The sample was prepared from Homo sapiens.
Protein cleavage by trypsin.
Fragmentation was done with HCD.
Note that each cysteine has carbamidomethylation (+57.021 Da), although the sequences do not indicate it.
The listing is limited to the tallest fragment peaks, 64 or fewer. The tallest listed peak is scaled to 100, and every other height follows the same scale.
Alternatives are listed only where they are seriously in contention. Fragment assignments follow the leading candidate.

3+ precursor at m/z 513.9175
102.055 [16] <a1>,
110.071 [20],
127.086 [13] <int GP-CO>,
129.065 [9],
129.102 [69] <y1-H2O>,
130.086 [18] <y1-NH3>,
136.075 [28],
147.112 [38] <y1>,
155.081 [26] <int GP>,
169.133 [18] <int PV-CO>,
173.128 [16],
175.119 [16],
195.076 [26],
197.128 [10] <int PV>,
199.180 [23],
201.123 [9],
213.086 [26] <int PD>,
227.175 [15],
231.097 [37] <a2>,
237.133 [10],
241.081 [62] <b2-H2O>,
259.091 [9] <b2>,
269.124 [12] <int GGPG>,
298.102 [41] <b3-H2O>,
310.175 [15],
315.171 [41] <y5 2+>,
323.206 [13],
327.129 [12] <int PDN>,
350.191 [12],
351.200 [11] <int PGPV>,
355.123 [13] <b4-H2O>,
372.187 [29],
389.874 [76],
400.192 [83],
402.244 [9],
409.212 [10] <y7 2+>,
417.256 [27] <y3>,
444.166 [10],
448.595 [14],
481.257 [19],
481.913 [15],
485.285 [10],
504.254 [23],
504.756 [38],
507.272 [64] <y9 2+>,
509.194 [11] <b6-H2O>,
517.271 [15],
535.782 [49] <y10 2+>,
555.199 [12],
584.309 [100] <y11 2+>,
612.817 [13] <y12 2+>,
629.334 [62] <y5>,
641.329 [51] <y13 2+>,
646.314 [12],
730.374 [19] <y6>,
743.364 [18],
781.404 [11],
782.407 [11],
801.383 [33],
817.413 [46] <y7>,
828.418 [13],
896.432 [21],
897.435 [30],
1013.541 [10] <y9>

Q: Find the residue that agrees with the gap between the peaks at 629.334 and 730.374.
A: The spacing comes out at 101.040. That corresponds to threonine (T), residue mass 101.048.

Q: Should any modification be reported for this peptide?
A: The answer is no.

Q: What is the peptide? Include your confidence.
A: EEGGPGPVSTPDNRK
Reliability: confident
Alternatives: none

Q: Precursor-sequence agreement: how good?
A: The computed m/z is 513.9181; the error is therefore -1.2 ppm.